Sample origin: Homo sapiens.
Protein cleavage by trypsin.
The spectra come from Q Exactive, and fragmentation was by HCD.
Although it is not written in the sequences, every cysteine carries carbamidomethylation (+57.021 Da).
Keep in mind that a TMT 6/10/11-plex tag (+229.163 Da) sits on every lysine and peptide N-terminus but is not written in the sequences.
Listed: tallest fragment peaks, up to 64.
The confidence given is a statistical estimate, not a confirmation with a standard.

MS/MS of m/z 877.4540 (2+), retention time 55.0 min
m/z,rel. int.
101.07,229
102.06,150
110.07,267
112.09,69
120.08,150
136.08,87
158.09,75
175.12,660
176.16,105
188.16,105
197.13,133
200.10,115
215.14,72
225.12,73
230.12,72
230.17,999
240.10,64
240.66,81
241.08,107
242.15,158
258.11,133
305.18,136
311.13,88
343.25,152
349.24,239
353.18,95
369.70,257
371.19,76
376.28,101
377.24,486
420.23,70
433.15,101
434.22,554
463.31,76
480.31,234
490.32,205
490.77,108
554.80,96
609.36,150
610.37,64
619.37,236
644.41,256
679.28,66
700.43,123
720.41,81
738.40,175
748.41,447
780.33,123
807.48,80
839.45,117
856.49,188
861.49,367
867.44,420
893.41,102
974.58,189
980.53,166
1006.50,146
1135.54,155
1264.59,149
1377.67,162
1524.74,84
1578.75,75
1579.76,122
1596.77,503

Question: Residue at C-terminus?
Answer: Residue: arginine (R).

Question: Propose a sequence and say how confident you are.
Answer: FLEELLTTQCDR
Reliability: 99%

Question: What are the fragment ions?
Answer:
101.07,imm Q
102.06,imm E
112.09,imm R-NH3
120.08,imm F
158.09,y1-NH3
175.12,y1
230.17,tag ion
349.24,a1
377.24,b1
433.15,y3-NH3
490.32,b2
679.28,y5
720.41,a4
748.41,b4
780.33,y6
861.49,b5
893.41,y7
974.58,b6
1006.50,y8
1135.54,y9
1264.59,y10
1377.67,y11
Likely also present: LHEEEIQELQAQIQEQHVQIDVDVSKPDLTAALR [z=5] - b2 480.31, b3 609.36, y6 644.41, b4 738.40, y8 856.49, b5 867.44, b6 980.53